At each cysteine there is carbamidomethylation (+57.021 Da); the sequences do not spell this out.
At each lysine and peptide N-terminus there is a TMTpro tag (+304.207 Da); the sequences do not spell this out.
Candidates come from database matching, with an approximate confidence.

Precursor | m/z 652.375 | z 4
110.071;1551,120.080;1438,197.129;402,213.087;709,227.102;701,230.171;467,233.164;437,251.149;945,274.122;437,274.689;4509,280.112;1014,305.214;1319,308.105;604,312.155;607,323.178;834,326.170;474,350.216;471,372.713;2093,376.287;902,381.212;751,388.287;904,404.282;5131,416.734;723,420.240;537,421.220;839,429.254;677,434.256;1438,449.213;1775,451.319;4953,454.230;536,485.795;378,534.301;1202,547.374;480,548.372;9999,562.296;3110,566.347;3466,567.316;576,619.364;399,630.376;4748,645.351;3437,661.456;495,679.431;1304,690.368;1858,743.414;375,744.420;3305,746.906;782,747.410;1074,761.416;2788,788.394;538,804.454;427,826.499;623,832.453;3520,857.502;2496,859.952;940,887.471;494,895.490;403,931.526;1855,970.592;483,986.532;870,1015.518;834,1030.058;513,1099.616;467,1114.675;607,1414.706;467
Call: VPEMAVPDVHLPEVQLPK (secure, 99%)
Mods: only the fixed ones
Calculated mass: 2605.4799 Da
Share of listed intensity explained: 62%
Backbone bonds with an ion: 11 of 17
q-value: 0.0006
From protein: Periaxin (PRX, Q9BXM0)
Taxon: Homo sapiens
Precursor neutral mass: 2605.471 Da
Residues the ladder does not order: P2-E3, P7-H10, P12-E13, V14-Q15
Peak annotations: [(451.319, "y1"), (548.372, "y2"), (274.689, "y2++"), (661.456, "y3"), (1114.675, "y7"), (404.282, "b1"), (630.376, "b3"), (761.416, "b4"), (832.453, "b5"), (931.526, "b6"), (690.368, "b10++"), (746.906, "b11++"), (859.952, "b13++"), (1030.058, "b16++"), (376.287, "a1"), (804.454, "a5"), (197.129, "internal VP"), (213.087, "internal PD"), (227.102, "internal PE"), (251.149, "internal HL"), (312.155, "internal VPD"), (326.170, "internal PEV"), (350.216, "internal VHL"), (449.213, "internal PDVH"), (454.230, "internal PEVQ"), (562.296, "internal PDVHL"), (567.316, "internal PEVQL"), (110.071, "immonium H"), (305.214, "tag ion"), (747.410, "b11++ 13C")]
Likely interfering peptide: EPNVLICFIDK/3 at m/z 652.71, with y2 566.347, b3 645.351, y3 679.431, b4 744.420, y4 826.499, b5 857.502, b6 970.592, y5 986.532, y6 1099.616

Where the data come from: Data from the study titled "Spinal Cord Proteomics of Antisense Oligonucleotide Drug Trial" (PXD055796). The sample was prepared from Homo sapiens. Conditions of this sample: run type: fraction series; material: spinal cord tissue; extract: high-pH reversed-phase peptide fraction; fraction: 06. Protease: trypsin. Instrument: Orbitrap Astral, HCD.